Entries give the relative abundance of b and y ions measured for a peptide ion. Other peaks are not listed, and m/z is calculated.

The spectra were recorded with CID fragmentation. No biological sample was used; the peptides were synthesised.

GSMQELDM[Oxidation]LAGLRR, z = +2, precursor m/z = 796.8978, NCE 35
276.101 [1] (b3)
331.220 [2] (y2)
404.160 [3] (b4)
416.745 [32] (y7²⁺)
444.304 [2] (y3)
474.258 [2] (y8²⁺)
501.326 [6] (y4)
530.800 [13] (y9²⁺)
533.202 [11] (b5)
572.363 [5] (y5)
595.322 [7] (y10²⁺)
646.286 [11] (b6)
659.351 [6] (y11²⁺)
685.447 [7] (y6)
709.842 [5] (b13²⁺)
724.871 [8] (y12²⁺)
761.313 [59] (b7)
768.387 [100] (y13²⁺)
832.482 [90] (y7)
908.349 [3] (b8)
947.509 [3] (y8)
1021.433 [3] (b9)
1092.470 [3] (b10)
1149.491 [2] (b11)
1262.576 [2] (b12)
1418.677 [12] (b13)

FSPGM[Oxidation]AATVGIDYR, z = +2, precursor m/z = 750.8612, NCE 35
338.182 [8] (y2)
453.209 [3] (y3)
566.293 [1] (y4)
607.254 [1] (b6)
623.315 [10] (y5)
633.811 [100] (y12²⁺)
677.327 [3] (y13²⁺)
678.292 [3] (b7)
722.383 [9] (y6)
823.431 [4] (y7)
878.408 [4] (b9)
894.468 [3] (y8)
965.505 [3] (y9)
1048.513 [2] (b11)
1163.540 [3] (b12)
1266.615 [1] (y12)

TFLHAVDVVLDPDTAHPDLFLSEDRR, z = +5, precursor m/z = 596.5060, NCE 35
221.445 [1] (y5³⁺)
392.703 [2] (b7²⁺)
442.237 [6] (b8²⁺)
491.771 [15] (b9²⁺)
499.266 [2] (b4)
518.283 [2] (y8²⁺)
519.599 [7] (y13³⁺)
548.313 [5] (b10²⁺)
557.941 [2] (y14³⁺)
577.962 [2] (b16³⁺)
624.323 [3] (y10²⁺)
628.634 [59] (y16³⁺)
666.329 [100] (y17³⁺)
669.372 [2] (b6)
692.852 [3] (y11²⁺)
699.352 [25] (y18³⁺)
728.371 [2] (y12²⁺)
732.375 [4] (y19³⁺)
770.717 [3] (y20³⁺)
778.894 [2] (y13²⁺)
784.399 [4] (b7)
836.408 [2] (y14²⁺)
883.467 [17] (b8)
884.934 [11] (y15²⁺)
942.448 [1] (y16²⁺)
982.536 [7] (b9)

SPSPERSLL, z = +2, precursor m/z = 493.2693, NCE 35
185.092 [32] (b2)
245.186 [5] (y2)
272.124 [16] (b3)
327.664 [5] (b6²⁺)
357.711 [30] (y6²⁺)
369.177 [3] (b4)
371.180 [3] (b7²⁺)
401.227 [99] (y7²⁺)
427.722 [78] (b8²⁺)
449.753 [44] (y8²⁺)
488.319 [4] (y4)
617.362 [13] (y5)
654.321 [5] (b6)
714.414 [100] (y6)
741.353 [5] (b7)
801.446 [49] (y7)
854.437 [19] (b8)

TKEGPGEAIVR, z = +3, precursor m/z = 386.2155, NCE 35
175.119 [46] (y1)
194.139 [9] (y3²⁺)
230.150 [68] (b2)
257.137 [11] (b5²⁺)
274.187 [75] (y2)
285.648 [6] (b6²⁺)
294.179 [5] (y5²⁺)
322.690 [8] (y6²⁺)
350.169 [64] (b7²⁺)
359.193 [11] (b3)
371.216 [50] (y7²⁺)
387.271 [2] (y3)
399.727 [12] (y8²⁺)
416.214 [8] (b4)
442.230 [19] (b9²⁺)
458.309 [100] (y4)
464.248 [63] (y9²⁺)
491.764 [7] (b10²⁺)
513.267 [4] (b5)
528.296 [22] (y10²⁺)
570.288 [10] (b6)
587.351 [9] (y5)
644.373 [8] (y6)
699.331 [13] (b7)
770.368 [6] (b8)

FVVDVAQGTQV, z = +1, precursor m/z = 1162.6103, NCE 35
346.213 [1] (b3)
347.193 [1] (y3)
404.214 [1] (y4)
461.239 [11] (b4)
532.273 [45] (y5)
560.308 [15] (b5)
603.310 [38] (y6)
631.345 [20] (b6)
702.378 [7] (y7)
759.404 [49] (b7)
816.425 [23] (b8)
817.405 [8] (y8)
916.473 [12] (y9)
917.473 [56] (b9)
1045.531 [100] (b10)

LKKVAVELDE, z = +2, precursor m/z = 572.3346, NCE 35
242.186 [6] (b2)
263.087 [16] (y2)
370.281 [4] (b3)
376.171 [6] (y3)
384.753 [2] (b7²⁺)
441.295 [7] (b8²⁺)
451.745 [5] (y8²⁺)
469.350 [13] (b4)
498.808 [100] (b9²⁺)
505.214 [15] (y4)
515.793 [7] (y9²⁺)
540.387 [17] (b5)
604.282 [6] (y5)
639.455 [39] (b6)
675.320 [6] (y6)
768.498 [17] (b7)
774.388 [5] (y7)
881.582 [21] (b8)
902.483 [22] (y8)
996.609 [8] (b9)

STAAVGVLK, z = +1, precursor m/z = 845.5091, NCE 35
260.197 [11] (y2)
331.161 [13] (b4)
359.265 [16] (y3)
416.287 [98] (y4)
430.230 [16] (b5)
487.251 [46] (b6)
515.355 [69] (y5)
586.320 [100] (b7)
657.429 [28] (y7)
699.404 [25] (b8)
758.477 [3] (y8)

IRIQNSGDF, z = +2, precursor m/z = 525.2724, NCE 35
166.086 [32] (y1)
270.192 [34] (b2)
281.113 [22] (y2)
338.135 [10] (y3)
356.709 [9] (b6²⁺)
383.277 [12] (b3)
385.219 [2] (b7²⁺)
425.167 [33] (y4)
442.733 [100] (b8²⁺)
468.730 [2] (y8²⁺)
511.335 [64] (b4)
539.210 [27] (y5)
625.378 [44] (b5)
667.268 [6] (y6)
712.410 [29] (b6)
769.432 [31] (b7)
780.352 [40] (y7)
884.458 [99] (b8)
936.453 [1] (y8)

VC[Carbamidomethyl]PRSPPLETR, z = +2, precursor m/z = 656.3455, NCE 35
260.106 [4] (b2)
276.167 [54] (y2)
405.209 [2] (y3)
454.245 [1] (b8²⁺)
513.260 [9] (b4)
518.293 [16] (y4)
526.796 [28] (y9²⁺)
569.290 [1] (b10²⁺)
600.292 [21] (b5)
606.811 [4] (y10²⁺)
615.346 [5] (y5)
712.399 [23] (y6)
799.431 [19] (y7)
907.482 [10] (b8)
1036.524 [100] (b9)
1052.585 [3] (y9)
1137.572 [7] (b10)

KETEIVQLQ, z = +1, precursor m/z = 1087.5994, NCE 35
487.287 [1] (y4)
488.235 [2] (b4)
600.372 [1] (y5)
601.319 [11] (b5)
700.388 [27] (b6)
729.414 [2] (y6)
828.446 [27] (b7)
830.462 [2] (y7)
941.530 [100] (b8)
959.504 [2] (y8)

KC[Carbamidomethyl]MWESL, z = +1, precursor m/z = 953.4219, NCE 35
289.133 [3] (b2)
348.177 [1] (y3)
420.173 [10] (b3)
534.256 [14] (y4)
606.253 [29] (b4)
665.296 [9] (y5)
735.295 [100] (b5)
822.327 [75] (b6)
825.327 [20] (y6)

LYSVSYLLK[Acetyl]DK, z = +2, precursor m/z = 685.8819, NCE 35
262.140 [8] (y2)
277.155 [20] (b2)
364.187 [9] (b3)
432.245 [45] (y3)
463.255 [4] (b4)
545.329 [35] (y4)
547.808 [4] (y9²⁺)
550.287 [4] (b5)
629.340 [4] (y10²⁺)
658.413 [26] (y5)
713.350 [4] (b6)
821.477 [34] (y6)
826.435 [8] (b7)
908.509 [83] (y7)
939.519 [8] (b8)
1007.577 [19] (y8)
1094.609 [100] (y9)
1109.624 [7] (b9)
1224.651 [7] (b10)
1257.672 [2] (y10)

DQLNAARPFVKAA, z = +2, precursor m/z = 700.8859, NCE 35
244.093 [8] (b2)
289.187 [6] (y3)
357.177 [4] (b3)
385.201 [2] (b7²⁺)
388.255 [2] (y4)
394.742 [5] (y7²⁺)
433.728 [1] (b8²⁺)
465.780 [5] (y9²⁺)
471.220 [3] (b4)
507.262 [4] (b9²⁺)
522.801 [2] (y10²⁺)
535.324 [3] (y5)
542.257 [10] (b5)
556.796 [10] (b10²⁺)
579.343 [9] (y11²⁺)
613.294 [8] (b6)
620.844 [9] (b11²⁺)
632.377 [14] (y6)
643.372 [34] (y12²⁺)
656.362 [100] (b12²⁺)
769.395 [23] (b7)
788.478 [6] (y7)
859.515 [12] (y8)
866.448 [2] (b8)
930.552 [9] (y9)
1013.516 [8] (b9)
1044.595 [13] (y10)
1112.585 [46] (b10)
1157.679 [4] (y11)
1240.680 [2] (b11)